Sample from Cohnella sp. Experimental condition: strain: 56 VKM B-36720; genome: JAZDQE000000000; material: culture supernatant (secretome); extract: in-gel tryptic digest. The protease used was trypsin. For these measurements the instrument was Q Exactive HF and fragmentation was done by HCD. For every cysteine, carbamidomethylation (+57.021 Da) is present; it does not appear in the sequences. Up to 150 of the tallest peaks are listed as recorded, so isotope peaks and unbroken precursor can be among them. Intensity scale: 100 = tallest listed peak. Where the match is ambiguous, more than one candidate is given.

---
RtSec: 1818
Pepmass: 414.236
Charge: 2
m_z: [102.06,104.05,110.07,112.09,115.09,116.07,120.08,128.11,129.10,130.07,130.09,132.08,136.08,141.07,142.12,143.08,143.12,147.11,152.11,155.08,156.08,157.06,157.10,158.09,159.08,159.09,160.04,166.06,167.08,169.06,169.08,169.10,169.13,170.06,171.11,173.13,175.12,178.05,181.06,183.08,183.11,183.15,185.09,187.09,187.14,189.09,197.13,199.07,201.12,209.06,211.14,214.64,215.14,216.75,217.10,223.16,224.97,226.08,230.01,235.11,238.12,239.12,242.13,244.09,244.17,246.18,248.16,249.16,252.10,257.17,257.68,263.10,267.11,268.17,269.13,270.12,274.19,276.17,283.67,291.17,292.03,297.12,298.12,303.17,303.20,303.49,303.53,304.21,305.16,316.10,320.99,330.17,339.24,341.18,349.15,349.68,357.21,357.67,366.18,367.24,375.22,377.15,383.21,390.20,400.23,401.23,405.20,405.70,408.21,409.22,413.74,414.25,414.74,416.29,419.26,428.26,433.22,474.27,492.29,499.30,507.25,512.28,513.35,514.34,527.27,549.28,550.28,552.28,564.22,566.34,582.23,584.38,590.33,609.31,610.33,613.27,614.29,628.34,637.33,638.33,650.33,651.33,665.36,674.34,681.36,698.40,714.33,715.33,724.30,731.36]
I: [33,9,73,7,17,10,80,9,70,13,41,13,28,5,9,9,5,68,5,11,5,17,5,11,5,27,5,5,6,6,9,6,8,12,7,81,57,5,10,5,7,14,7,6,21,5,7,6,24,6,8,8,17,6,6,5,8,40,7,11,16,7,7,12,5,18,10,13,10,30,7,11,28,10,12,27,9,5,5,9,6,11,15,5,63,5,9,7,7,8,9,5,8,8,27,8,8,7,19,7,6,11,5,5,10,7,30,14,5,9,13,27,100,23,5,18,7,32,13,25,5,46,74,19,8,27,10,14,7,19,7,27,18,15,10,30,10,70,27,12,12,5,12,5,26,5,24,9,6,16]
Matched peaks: 147.11 y1 +K; 246.18 y2 +V; 303.20 y3 +G; 416.29 y4 +I; 513.35 y5 +P; 257.17 y5^2; 584.38 y6 +A; 244.09 b2 +EN; 681.36 b7; 129.10 y1-H2O; 130.09 y1-NH3; 226.08 b2-H2O; 297.12 b3-H2O; 507.25 b5-H2O; 102.06 a1; 268.17 int PIG; 367.24 int PIGV; 257.68 y5^2 iso1; 304.21 y3 iso1
Putative IDs:
1. ENAPIGVK - secure
Modified residues: none; Monoisotopic mass: 826.4549 Da; Cleavages seen: 6 of 7; Observed mass: 826.457 Da; Residues whose order the peaks leave open: E1-N2